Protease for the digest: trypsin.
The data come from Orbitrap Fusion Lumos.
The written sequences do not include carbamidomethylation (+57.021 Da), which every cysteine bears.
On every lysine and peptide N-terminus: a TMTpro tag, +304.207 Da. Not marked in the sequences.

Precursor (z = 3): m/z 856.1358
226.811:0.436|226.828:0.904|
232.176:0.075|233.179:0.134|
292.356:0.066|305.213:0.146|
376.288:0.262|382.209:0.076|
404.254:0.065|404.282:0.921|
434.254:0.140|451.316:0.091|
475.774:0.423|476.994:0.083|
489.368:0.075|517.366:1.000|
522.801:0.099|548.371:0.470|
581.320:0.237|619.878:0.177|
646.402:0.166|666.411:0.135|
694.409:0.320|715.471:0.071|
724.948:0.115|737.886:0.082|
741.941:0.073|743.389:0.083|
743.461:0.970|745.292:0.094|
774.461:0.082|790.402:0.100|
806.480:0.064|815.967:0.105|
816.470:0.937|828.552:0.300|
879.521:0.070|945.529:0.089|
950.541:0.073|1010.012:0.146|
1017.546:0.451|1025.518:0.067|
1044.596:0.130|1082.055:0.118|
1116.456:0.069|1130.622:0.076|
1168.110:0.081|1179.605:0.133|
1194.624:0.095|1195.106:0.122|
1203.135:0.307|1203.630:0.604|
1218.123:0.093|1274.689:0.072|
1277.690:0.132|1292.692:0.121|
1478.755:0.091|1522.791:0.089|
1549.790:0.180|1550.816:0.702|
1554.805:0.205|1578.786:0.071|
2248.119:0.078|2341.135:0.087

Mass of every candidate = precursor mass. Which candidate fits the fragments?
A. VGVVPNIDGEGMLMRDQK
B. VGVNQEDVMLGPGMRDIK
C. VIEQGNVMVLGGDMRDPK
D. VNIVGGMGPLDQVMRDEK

Pick C, VIEQGNVMVLGGDMRDPK.

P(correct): 0.99
Labelled peaks:
517.366  b2
404.282  b1
548.371  y2
475.774  y5++
376.288  a1
646.402  b3
305.213  intact tag
1010.012  b16++
1179.605  y8
1044.596  b7
1292.692  y9
1082.055  y17++
451.316  y1
945.529  b6
1522.791  y11
774.461  b4
489.368  a2
950.541  y5
1274.689  b9
1025.518  y16++
Another precursor seems to contribute: EFIPVQGVYAAGR, 2+, precursor 855.98. Ions: b2 581.320, b3 694.409, y10 1017.546, y11 1130.622, y12 1277.690